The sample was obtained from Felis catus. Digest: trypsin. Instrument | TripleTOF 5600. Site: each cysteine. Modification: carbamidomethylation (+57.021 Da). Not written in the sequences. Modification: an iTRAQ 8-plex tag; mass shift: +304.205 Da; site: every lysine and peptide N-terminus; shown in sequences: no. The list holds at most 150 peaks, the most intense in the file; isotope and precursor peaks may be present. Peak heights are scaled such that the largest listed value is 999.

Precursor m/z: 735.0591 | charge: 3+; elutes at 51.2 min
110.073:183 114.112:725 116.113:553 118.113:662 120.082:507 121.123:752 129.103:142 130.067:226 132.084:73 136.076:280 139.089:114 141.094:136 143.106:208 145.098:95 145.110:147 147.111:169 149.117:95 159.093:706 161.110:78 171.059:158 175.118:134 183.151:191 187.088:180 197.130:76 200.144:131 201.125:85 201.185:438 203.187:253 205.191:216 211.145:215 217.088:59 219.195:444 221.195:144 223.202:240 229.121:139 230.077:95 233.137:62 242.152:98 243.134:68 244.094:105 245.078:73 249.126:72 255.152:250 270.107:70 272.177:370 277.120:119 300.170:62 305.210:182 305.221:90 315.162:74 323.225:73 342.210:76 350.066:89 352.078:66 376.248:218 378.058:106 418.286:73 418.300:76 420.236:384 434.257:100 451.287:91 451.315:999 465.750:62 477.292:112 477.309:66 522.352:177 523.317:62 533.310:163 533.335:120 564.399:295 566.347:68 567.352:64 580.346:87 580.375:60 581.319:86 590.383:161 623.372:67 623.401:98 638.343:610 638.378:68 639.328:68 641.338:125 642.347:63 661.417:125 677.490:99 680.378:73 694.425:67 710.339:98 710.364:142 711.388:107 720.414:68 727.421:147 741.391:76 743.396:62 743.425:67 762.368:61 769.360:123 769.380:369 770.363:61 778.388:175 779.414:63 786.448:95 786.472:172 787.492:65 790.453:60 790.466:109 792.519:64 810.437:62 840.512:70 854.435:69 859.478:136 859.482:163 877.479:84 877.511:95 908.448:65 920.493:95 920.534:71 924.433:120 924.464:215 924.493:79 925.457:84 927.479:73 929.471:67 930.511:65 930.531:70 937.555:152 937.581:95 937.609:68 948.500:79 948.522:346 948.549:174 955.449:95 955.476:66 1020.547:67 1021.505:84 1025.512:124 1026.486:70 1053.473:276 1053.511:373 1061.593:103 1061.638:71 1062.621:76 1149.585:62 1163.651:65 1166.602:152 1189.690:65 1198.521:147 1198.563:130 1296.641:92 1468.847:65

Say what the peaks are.
y1	451.315
y2	564.399
y3	677.490
y4	792.519
b1	376.248
b2	523.317
b3	638.343
b4	769.380
b5	955.449
b6	1026.486
a4	741.391
Imm-W	159.093
intact tag	305.210
tag reporter	114.112
tag reporter	116.113
tag reporter	118.113
tag reporter	121.123

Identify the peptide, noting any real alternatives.
AFDMWAGDVNDLLK
Posterior probability: 99%

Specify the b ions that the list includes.
b1, b2, b3, b4, b5 and b6.